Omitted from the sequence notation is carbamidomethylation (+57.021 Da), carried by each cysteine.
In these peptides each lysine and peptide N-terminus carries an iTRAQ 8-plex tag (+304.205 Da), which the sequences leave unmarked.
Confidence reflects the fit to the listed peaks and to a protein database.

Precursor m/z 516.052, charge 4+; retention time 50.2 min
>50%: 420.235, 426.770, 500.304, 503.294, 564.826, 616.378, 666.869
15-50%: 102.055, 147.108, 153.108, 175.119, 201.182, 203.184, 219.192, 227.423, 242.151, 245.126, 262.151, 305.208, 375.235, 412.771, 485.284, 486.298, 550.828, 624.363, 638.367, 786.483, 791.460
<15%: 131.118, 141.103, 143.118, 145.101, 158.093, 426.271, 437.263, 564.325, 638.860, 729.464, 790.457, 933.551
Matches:
- DKFEFGILQLSR (0.99)
Modifications: only the fixed ones | Matched intensity: 67% | From protein: Prostaglandin reductase 2 (PTGR2, A0A452F659) | Organism: Capra hircus | Observed mass: 2060.179 Da | Order taken from the database: none
Fragment annotation: 175.119 -> y1; 262.151 -> y2; 375.235 -> y3; 503.294 -> y4; 616.378 -> y5; 729.464 -> y6; 786.483 -> y7; 933.551 -> y8; 420.235 -> b1; 426.770 -> b2++; 500.304 -> b3++; 564.826 -> b4++; 638.367 -> b5++; 666.869 -> b6++; 158.093 -> y1-NH3; 245.126 -> y2-NH3; 485.284 -> y4-H2O; 242.151 -> internal LQ; 102.055 -> imm(E)

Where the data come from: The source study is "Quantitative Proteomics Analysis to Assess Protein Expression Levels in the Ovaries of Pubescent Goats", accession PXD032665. The biological material was derived from Capra hircus. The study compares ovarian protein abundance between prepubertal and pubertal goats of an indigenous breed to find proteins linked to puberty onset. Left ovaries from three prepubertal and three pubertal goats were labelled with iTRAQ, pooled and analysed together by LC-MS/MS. Conditions of this sample: strain: Anhui white goat; material: ovary; itraq mix: prepubertal and pubertal ovaries. The protease used was trypsin. Spectra from Q Exactive HF.